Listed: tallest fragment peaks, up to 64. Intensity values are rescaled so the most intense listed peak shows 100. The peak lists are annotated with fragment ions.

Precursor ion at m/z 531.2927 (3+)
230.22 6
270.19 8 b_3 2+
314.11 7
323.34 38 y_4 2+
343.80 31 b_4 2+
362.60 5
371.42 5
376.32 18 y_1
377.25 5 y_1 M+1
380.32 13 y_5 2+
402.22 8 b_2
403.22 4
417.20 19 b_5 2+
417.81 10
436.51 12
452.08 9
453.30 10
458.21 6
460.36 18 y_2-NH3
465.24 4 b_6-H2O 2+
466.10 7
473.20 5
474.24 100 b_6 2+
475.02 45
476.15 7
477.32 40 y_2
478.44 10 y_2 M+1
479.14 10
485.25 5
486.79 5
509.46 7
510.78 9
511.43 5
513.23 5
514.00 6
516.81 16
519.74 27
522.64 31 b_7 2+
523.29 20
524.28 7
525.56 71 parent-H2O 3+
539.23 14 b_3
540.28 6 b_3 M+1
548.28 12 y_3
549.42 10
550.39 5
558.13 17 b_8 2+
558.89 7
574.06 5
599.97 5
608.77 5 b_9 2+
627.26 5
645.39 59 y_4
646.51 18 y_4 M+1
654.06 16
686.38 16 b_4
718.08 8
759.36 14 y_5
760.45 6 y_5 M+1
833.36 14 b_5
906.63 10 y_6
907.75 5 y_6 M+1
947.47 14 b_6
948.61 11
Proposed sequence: [+229.1629]-GDHFFNPATK[+229.1629] [very strong, 99%]
Theoretical neutral mass: 1590.8560 Da | Matched intensity: 65% | Bond coverage: 8 of 9 | Measured neutral mass: 1590.856 Da | Cleavage: one end was not made by the enzyme

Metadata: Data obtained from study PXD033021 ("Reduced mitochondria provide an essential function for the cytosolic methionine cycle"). The biological source of the sample is Paratrimastix pyriformis. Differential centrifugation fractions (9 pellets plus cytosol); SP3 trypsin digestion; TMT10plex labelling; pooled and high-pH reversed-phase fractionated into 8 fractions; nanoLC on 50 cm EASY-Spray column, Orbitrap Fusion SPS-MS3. Sample details: material: cells; tmt channels: differential centrifugation subcellular fractions (LOPIT). The proteins underwent trypsin digestion. Mass spectrometer: Orbitrap Fusion. Fragmentation method: CID. Fragment masses are of low resolution, good to about 0.5 m/z.